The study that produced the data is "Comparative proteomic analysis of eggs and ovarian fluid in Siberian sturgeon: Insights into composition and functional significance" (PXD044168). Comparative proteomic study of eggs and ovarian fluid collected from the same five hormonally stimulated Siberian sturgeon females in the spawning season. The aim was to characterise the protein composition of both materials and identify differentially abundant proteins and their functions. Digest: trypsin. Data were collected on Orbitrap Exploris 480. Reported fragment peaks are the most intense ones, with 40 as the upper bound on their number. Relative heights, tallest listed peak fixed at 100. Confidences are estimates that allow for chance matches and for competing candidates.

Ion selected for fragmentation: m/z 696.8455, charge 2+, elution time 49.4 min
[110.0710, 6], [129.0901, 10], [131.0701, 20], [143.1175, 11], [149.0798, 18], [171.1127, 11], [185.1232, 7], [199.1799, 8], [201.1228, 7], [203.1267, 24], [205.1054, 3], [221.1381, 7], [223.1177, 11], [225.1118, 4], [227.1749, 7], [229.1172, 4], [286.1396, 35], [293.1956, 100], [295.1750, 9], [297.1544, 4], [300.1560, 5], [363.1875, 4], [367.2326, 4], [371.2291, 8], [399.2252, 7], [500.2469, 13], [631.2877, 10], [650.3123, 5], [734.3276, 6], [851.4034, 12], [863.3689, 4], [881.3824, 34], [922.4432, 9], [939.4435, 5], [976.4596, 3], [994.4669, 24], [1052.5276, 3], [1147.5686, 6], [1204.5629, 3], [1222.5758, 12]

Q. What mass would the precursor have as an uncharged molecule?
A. (m/z − 1.00728) × 2 = 1391.676 Da.

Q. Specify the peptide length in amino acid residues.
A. The peptide is 12 residues long.

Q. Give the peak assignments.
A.
363.1875,y3 +SKE
500.2469,y4 +H
631.2877,y5 +M
881.3824,y7 +SY
994.4669,y8 +L
1222.5758,y10 +DL
171.1127,b2 +VA
286.1396,b3 +D
399.2252,b4 +L
863.3689,y7-18
976.4596,y8-18
1204.5629,y10-18
143.1175,a2
371.2291,a4
300.1560,ADL internal
110.0710,immonium H

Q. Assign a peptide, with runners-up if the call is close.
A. VADLLSYMHSKE, confident, 99%

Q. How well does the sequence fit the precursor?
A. Against the calculated m/z of 696.8450, the error is +0.7 ppm.